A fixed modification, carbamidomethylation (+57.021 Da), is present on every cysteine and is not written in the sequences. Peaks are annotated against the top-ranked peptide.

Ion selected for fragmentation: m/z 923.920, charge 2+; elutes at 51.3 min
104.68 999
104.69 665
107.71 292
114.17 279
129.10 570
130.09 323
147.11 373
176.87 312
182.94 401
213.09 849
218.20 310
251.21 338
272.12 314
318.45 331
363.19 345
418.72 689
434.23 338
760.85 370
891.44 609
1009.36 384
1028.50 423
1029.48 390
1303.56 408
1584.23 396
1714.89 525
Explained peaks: 129.10 (y1-H2O), 130.09 (y1-NH3), 147.11 (y1), 213.09 (b2), 363.19 (y3), 434.23 (y4), 891.44 (y8), 1028.50 (y9)
First choice: PDTTSSTEHIESQASEK
Posterior probability: 0.90
Close rivals: none
Modified residues: none; Chemical formula: C74H119N21O34; Calculated mass: 1845.8228 Da; Bond coverage: 6 of 16; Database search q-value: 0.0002; Species: Bordetella bronchiseptica; Precursor neutral mass: 1845.825 Da; Order taken from the database: P1-D2, T3-E8, I10-Q13, S15-E16

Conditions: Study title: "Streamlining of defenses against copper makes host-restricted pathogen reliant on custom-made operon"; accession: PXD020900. Species of origin: Bordetella bronchiseptica. The sample: material: cells; medium: Stainer-Scholte medium. The peptides result from digestion with trypsin. MS/MS acquired on Q Exactive.